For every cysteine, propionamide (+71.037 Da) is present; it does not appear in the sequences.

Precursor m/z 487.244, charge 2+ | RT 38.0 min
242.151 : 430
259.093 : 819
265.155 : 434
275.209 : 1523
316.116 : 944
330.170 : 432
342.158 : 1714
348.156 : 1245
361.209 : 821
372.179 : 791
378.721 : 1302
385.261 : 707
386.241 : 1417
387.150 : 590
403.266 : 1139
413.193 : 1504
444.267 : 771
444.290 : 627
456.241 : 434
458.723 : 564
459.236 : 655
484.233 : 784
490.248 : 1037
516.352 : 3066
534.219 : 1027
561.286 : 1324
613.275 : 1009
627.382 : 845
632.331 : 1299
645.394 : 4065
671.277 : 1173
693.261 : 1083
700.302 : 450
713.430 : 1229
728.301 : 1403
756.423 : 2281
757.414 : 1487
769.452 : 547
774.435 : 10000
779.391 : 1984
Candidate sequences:
1. GHFAAEDVK (0.99)
PTMs: none
Elemental formula: C43H64N12O14
Calculated mass: 972.4665 Da
Share of listed intensity explained: 28%
Bond coverage: 7 of 8
Observed mass: 972.473 Da
Cleavage: one end was not made by the enzyme
Explained peaks:
int. AED 316.116
b3 342.158
y3 361.209
int. AAED 387.150
b4 413.193
y8^2 458.723
b5 484.233
y4 490.248
y5 561.286
b6 613.275
y6 632.331
a7 700.302
b7 728.301
y7 779.391

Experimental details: The sample comes from Homo sapiens. Enzymatic digestion was performed using trypsin. Spectra were acquired on timsTOF Pro.